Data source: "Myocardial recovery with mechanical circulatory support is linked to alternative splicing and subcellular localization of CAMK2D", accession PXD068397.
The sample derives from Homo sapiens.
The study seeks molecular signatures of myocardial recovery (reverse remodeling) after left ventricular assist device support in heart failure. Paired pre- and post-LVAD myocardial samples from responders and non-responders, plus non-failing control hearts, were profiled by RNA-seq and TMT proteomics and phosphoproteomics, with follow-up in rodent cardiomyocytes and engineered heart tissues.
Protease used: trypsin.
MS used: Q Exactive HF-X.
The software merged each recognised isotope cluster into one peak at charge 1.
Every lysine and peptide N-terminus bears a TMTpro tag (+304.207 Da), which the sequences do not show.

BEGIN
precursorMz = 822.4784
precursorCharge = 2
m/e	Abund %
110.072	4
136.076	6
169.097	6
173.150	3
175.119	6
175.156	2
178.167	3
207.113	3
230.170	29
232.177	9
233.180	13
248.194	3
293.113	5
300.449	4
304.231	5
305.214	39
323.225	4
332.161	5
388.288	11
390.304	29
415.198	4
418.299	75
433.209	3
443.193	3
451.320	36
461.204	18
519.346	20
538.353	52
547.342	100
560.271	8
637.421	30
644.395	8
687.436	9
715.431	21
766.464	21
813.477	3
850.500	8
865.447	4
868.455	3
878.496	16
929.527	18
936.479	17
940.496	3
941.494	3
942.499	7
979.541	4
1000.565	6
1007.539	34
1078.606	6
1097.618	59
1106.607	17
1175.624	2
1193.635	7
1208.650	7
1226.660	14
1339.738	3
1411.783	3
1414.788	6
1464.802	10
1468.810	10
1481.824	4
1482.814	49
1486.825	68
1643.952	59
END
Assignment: LEPAYQ(deam)VSK (0.99)
Modifications: deamidation on Q6 | Molecular formula: C63[13C]14H124N12[15N]4O22 | Error: -0.3 ppm | Explained intensity: 71% | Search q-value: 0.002 | Protein match: Myosin-binding protein C, cardiac-type (MYBPC3, Q14896) | Residues: 369-377 | Observed mass: 1642.942 Da | Order not fixed by the main ion series: none
Interpreted peaks: 547.342 [b2]; 418.299 [b1]; 1097.618 [y7]; 1643.952 [precursor]; 538.353 [y2]; 305.214 [whole tag]; 451.320 [y1]; 1007.539 [b6]; 637.421 [y3]; 390.304 [a1]; 715.431 [b4]; 766.464 [y4]; 519.346 [a2]; 461.204 [EPAY internal]; 929.527 [y5]; 1106.607 [b7]; 878.496 [b5]; 1226.660 [y8]; 687.436 [a4]; 560.271 [PAYQ(deam)V internal]; 850.500 [a5]; 644.395 [b3]; 1208.650 [y8-H2O]; 1193.635 [b8]; 1078.606 [a7]; 136.076 [imm Y]; 169.097 [PA internal]; 1000.565 [y6]; 293.113 [YQ(deam) internal]; 332.161 [PAY internal]; 979.541 [a6]; 813.477 [precursor-H2O++]; 1175.624 [b8-H2O]